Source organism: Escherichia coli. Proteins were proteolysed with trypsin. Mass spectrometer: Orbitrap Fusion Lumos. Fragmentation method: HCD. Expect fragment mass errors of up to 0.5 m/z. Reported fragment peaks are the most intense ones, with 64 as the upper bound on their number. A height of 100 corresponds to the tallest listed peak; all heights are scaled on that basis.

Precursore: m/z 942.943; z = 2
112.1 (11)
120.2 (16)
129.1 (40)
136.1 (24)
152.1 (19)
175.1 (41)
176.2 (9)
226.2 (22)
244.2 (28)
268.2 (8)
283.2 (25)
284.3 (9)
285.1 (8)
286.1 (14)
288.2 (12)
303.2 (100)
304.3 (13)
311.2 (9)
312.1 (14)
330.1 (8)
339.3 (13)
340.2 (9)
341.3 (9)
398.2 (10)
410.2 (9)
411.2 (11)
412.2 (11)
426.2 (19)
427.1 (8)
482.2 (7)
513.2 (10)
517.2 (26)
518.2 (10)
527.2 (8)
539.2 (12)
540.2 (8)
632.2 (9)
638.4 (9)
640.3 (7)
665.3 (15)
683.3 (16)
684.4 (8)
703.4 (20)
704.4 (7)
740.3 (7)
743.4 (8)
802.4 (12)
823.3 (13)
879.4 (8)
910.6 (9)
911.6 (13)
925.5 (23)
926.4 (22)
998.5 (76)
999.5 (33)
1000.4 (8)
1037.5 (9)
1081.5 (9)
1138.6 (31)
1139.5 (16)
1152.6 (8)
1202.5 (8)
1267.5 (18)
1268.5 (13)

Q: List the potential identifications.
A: FYDKEGM(ox)PVVADVDQR
Assignment confidence: 99%
Other contenders: none in contention

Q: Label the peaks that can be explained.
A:
303.2,y2
998.5,y9
175.1,y1
999.5,y9 13C
517.2,y4
283.2,a2
136.1,immonium Y
703.4,y6
426.2,b3
683.3,b5
665.3,b5-H2O
286.1,y2-NH3
802.4,y7
398.2,a3
518.2,y4 13C
311.2,b2
632.2,y5
1202.5,y11
684.4,b5 13C
704.4,y6 13C
740.3,b6